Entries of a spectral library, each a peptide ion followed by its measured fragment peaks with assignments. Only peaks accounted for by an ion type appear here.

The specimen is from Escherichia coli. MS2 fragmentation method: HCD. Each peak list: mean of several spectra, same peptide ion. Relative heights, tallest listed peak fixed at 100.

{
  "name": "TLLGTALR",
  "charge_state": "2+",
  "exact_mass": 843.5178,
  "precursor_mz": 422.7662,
  "m_z": [187.144,630.393,517.309,215.139,175.119,143.118,460.286,199.180,271.176,272.160,159.077,743.474,212.103,158.092,157.134,171.113,499.298,612.383,359.240,613.370,342.213,185.128,227.175,288.203,254.150,500.284,197.128,230.113,306.695,112.087],
  "ab": [100,45,32,27,14,6,5,4,4,3,3,3,3,3,3,3,3,2,2,2,2,2,2,2,2,2,2,1,1,1],
  "label": ["a_2","y_6","y_5","b_2","y_1","LG-CO internal","y_4","LL-CO internal","y_2-NH3","LGT internal","GT internal","y_7","GTA-H2O internal","y_1-NH3","AL-CO internal","LG internal","y_5-H2O","y_6-H2O","y_3","y_6-NH3","y_3-NH3","AL internal","LL internal","y_2","LGT-H2O internal","y_5-NH3","b_2-H2O","GTA internal","y_6-H2O++","imm. R-NH3"]
}
ID confidence: 99%